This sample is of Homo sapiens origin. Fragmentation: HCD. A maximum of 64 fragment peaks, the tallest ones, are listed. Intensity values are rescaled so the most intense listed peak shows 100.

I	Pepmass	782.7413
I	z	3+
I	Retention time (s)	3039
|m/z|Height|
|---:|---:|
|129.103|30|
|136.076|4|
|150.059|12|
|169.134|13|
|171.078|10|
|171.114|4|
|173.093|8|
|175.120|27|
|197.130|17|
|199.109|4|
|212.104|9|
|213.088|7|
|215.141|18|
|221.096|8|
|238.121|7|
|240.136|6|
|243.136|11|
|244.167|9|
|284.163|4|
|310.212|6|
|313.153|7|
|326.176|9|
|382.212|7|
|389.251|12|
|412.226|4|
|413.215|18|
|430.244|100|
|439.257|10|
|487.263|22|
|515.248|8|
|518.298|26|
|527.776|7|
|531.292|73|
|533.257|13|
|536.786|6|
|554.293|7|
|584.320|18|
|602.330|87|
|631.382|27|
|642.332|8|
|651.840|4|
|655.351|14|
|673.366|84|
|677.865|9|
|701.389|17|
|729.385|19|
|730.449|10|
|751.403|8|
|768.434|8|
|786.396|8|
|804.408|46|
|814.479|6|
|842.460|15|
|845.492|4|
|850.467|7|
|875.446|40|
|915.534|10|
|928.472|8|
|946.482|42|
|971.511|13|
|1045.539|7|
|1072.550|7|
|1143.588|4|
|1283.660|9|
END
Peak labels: {"169.13": "int(PV-CO)", "171.11": "int(VA)", "173.09": "b3++", "175.12": "y1", "197.13": "int(PV)", "199.11": "int(TP)", "215.14": "int(LE-CO)", "243.14": "int(LE)", "284.16": "int(SPV)", "310.21": "int(PVL)", "413.22": "y4-NH3", "430.24": "y4", "439.26": "int(PVLE)", "515.25": "b5-H2O", "527.78": "b10-H2O++", "531.29": "y5", "533.26": "b5", "536.79": "b10++", "584.32": "y6-H2O", "602.33": "y6", "642.33": "b13-H2O++", "655.35": "y7-H2O", "673.37": "y7", "701.39": "a7", "729.39": "b7", "786.40": "y8-H2O", "804.41": "y8", "842.46": "b8", "875.45": "y9", "928.47": "y10-H2O", "946.48": "y10", "971.51": "b9", "1072.55": "b10", "1143.59": "b11", "1283.66": "b13-H2O"}
Best candidate: KTDTSPVLETAGTVAAMAATPSAR
Reliability: near certain
Alternatives: none found
Modifications: none
Intensity explained: 73%
Cleavages seen: 15 of 23
Organism: Homo sapiens
Neutral mass: 2345.202 Da
Residues the ladder does not order: K1-D3, T4-S5, P6-V7, G12-V14, P21-A23